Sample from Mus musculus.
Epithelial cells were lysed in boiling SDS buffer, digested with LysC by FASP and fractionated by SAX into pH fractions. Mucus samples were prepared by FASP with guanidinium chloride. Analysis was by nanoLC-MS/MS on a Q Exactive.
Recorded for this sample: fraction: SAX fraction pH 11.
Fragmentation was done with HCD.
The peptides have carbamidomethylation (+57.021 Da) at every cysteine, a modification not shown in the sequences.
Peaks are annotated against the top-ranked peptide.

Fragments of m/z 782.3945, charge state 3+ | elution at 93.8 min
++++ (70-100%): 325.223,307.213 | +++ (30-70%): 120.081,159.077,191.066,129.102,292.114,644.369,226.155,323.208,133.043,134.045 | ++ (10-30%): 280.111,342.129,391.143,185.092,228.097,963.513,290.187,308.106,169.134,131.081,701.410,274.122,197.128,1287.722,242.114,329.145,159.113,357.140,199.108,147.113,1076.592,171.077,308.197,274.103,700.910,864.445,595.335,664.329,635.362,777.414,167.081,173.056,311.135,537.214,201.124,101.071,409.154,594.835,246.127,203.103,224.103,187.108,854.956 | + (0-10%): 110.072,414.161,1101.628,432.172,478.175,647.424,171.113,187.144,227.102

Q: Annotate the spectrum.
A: {"b3": 325.223, "b3-H2O": 307.213, "F immonium": 120.081, "int. GT": 159.077, "y2": 191.066, "y3": 292.114, "b12++": 644.369, "b2": 226.155, "int. PPK": 323.208, "C(cam) immonium": 133.043, "y1": 134.045, "int. CF-CO": 280.111, "int. PED": 342.129, "int. CFT-H2O": 391.143, "int. TT-H2O": 185.092, "int. CF": 308.106, "int. PV-CO": 169.134, "int. GT-CO": 131.081, "b13++ isotope": 701.410, "int. IC": 274.122, "int. PV": 197.128, "b12": 1287.722, "int. SV-CO": 159.113, "int. PE-CO": 199.108, "b3-NH3": 308.197, "y3-H2O": 274.103, "b13++": 700.910, "b11++ isotope": 595.335, "int. PPKPED": 664.329, "b12-H2O++": 635.362, "y2-H2O": 173.056, "y6": 537.214, "int. LS": 201.124, "int. CFT": 409.154, "b11++": 594.835, "int. IC-CO": 246.127, "int. TT": 203.103, "int. SV": 187.108, "b10": 1101.628, "y5-H2O": 432.172, "b6": 647.424, "int. PE": 227.102}

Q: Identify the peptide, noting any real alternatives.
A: KPVPPKPEDLSVICFTSGTTGD, secure, 99%

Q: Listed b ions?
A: b2, b3, b6, b10, b11, b12 and b13.

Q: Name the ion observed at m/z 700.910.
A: m/z 700.910 is due to b13++, that is, the first 13 residues (KPVPPKPEDLSVI), charge 2+.

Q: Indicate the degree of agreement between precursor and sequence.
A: We calculate m/z 782.3946, so the error is -0.2 ppm.